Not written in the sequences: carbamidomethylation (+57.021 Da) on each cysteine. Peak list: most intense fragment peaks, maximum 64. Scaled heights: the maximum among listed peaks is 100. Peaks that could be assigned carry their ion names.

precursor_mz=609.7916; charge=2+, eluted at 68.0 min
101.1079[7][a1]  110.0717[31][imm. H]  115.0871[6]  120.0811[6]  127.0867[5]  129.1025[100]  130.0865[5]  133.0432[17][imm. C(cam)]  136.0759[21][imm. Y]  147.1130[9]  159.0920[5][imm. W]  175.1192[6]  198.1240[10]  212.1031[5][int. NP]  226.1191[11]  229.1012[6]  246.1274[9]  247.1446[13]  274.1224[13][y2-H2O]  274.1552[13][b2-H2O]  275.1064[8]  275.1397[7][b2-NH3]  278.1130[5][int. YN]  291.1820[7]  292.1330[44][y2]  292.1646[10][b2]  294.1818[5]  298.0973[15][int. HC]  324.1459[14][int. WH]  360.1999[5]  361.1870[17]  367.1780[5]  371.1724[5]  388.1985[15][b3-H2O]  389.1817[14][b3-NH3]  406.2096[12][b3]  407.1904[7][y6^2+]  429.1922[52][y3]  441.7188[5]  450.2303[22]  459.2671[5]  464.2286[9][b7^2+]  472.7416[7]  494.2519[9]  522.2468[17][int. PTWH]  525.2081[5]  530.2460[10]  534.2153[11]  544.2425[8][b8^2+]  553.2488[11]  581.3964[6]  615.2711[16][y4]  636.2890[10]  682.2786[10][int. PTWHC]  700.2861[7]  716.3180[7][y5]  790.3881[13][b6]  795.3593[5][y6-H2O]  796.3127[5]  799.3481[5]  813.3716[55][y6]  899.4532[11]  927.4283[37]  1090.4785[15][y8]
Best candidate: KYNPTWHCI
Confidence in the match: almost certain
Elemental formula: C56H79N15O14S
Theoretical neutral mass: 1217.5652 Da
Precursor mass error: +2.9 ppm
Neutral mass: 1217.569 Da
Residues the ladder does not order: none

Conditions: Species of origin: Homo sapiens. Recorded for this sample: material: stimulated saliva; extract: LysC and trypsin digest; method: nano-LC C18 reversed phase, Q Exactive HF, top12 DDA HCD. Fragmentation mode: HCD.